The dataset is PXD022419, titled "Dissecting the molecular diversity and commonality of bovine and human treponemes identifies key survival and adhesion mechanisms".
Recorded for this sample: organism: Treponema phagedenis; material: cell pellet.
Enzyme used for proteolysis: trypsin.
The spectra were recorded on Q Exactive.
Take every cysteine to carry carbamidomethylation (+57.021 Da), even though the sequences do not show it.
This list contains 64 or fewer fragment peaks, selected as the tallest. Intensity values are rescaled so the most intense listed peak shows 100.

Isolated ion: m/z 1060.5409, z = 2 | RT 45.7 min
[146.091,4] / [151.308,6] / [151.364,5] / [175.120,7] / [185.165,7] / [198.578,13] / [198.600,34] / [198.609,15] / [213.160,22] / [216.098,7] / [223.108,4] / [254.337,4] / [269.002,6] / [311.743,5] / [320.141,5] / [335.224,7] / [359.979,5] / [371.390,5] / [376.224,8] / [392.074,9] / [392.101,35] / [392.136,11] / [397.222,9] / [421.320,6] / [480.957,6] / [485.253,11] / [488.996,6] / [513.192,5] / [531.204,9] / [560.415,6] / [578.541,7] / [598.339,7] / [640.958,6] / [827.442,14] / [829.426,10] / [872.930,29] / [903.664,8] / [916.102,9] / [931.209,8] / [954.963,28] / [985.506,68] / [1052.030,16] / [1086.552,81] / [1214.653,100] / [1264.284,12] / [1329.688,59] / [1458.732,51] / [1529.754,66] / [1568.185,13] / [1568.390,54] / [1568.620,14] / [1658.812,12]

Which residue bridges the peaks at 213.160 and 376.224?
Delta = 163.064; match: tyrosine (Y) (residue mass 163.063).

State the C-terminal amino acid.
Arginine, i.e. R.

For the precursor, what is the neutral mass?
The neutral mass is 2119.067 Da, from (m/z − 1.00728) × 2.

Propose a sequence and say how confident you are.
1) VLYSQAEDKTGTQTLYFR (99%)

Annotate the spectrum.
y1+	175.120
a2+	185.165
b2+	213.160
internal SQ	216.098
b3+	376.224
y3+	485.253
y4+	598.339
y6+	827.442
y14++	829.426
y15++	872.930
y8+	985.506
parent-NH3++	1052.030
y9+	1086.552
y10+	1214.653
y11+	1329.688
y12+	1458.732
y13+	1529.754